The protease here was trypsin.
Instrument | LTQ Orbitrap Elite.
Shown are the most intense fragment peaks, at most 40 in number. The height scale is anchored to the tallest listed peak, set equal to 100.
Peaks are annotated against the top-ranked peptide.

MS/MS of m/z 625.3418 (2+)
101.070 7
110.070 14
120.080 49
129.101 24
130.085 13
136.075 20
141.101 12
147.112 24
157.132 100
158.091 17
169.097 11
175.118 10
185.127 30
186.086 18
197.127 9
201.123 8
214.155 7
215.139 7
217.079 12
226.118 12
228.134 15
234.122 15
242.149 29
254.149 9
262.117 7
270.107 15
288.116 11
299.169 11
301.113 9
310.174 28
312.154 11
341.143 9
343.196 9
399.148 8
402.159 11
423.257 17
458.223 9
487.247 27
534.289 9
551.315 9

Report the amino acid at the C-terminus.
Lysine [K].

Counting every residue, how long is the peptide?
11 residues long.

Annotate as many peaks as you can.
147.112: y1 +K
310.174: y2 +Y
423.257: y3 +L
551.315: y4 +Q
185.127: b2 +AL
299.169: b3 +N
129.101: y1-H2O
130.085: y1-NH3
534.289: y4-NH3
157.132: a2
270.107: int. ADT-H2O
288.116: int. ADT
301.113: int. NAD
343.196: int. TLQ
402.159: int. NADT
458.223: int. DTLQ
101.070: Imm-Q
136.075: Imm-Y

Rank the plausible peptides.
1. ALNADTLQLYK (confidence 0.99)

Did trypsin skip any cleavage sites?
Missed sites: 0.